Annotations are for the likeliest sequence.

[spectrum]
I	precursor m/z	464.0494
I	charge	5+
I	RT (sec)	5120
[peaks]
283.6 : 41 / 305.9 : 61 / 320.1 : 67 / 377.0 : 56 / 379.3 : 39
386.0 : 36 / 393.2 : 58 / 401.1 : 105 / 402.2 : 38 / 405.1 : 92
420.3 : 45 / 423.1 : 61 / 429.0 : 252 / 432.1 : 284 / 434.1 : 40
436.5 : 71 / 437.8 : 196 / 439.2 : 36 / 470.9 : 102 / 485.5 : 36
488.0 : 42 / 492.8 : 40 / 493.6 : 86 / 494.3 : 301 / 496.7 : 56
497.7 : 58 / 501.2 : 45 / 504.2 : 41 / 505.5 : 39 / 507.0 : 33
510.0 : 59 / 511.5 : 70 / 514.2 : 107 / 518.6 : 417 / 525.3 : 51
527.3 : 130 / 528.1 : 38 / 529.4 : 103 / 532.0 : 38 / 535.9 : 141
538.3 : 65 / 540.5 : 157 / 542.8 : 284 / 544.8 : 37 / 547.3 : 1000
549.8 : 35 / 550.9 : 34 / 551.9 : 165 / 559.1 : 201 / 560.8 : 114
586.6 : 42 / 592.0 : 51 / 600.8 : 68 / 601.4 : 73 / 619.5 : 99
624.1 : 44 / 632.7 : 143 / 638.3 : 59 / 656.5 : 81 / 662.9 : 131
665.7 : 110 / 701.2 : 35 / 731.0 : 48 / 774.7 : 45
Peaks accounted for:
ion	m/z
y8^2+	470.9
y9^2+ +L	527.3
y10^3+ +F	401.1
y11^2+ +E	665.7
b5	501.2
b6 +H	638.3
b8^2+ +FA	429.0
b9^2+ +M	494.3
b10^2+ +E	559.1
b11^2+ +F	632.7
Putative peptide: DSKGIHFAMEFLHKNTKSLL
Estimated probability: 0.99
Molecular formula: C105H166N28O29S
Calculated monoisotopic mass: 2315.2096 Da
Error: +0.4 ppm
Explained intensity: 21%
Bond coverage: 7 of 19
Observed mass: 2315.211 Da

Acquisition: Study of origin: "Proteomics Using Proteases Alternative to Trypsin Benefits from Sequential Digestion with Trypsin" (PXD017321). Species sampled: Schizosaccharomyces pombe OY26. Sample details: strain: oy26; material: whole cell lysate; extract: in-gel digest with AspN. The digest was prepared with Asp-N. Peptides were fragmented with CID and the spectra were recorded on LTQ Orbitrap Elite. Fragment m/z values are accurate only to about 0.5.